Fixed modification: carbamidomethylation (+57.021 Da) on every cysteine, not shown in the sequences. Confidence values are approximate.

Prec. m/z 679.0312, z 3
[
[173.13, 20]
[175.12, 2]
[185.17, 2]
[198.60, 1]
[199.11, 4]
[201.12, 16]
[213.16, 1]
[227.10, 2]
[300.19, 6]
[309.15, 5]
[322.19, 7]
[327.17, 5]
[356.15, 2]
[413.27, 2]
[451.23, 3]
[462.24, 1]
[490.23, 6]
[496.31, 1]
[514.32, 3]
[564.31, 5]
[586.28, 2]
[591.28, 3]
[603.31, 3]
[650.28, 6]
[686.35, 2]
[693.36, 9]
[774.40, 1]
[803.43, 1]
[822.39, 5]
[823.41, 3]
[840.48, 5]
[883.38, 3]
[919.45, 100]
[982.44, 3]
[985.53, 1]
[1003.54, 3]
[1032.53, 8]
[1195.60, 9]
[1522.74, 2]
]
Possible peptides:
1. TVVITPTQYLPEELEFR (prob. 0.99)
PTMs: none
Theoretical neutral mass: 2034.0674 Da
Precursor mass error: +2.2 ppm
Bonds covered: 13 of 16
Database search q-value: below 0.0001
Order taken from the database: T1-V2, P6-Q8
Annotation:
m/z 175.12: y1
m/z 322.19: y2
m/z 451.23: y3
m/z 564.31: y4
m/z 693.36: y5
m/z 822.39: y6
m/z 919.45: y7
m/z 1032.53: y8
m/z 1195.60: y9
m/z 201.12: b2
m/z 300.19: b3
m/z 413.27: b4
m/z 514.32: b5
m/z 840.48: b8
m/z 1003.54: b9
m/z 496.31: b5-H2O
m/z 985.53: b9-H2O
m/z 173.13: a2
m/z 185.17: int(VI-CO)
m/z 199.11: int(TP)
m/z 213.16: int(VI)
m/z 227.10: int(PE)
m/z 309.15: int(PTQ-H2O)
m/z 327.17: int(PTQ)
m/z 356.15: int(PEE)
m/z 490.23: int(PTQY)

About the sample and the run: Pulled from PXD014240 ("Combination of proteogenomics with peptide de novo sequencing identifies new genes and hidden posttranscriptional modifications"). The sample analysed here came from Sordaria macrospora. Sample conditions: strain: R19027 (wild type); genotype: wild type; genome: PRJNA391581; material: mycelium; time: 7 days; medium: BMM liquid medium; method: trypsin digestion, pH 8. Enzymatic digestion was performed using trypsin.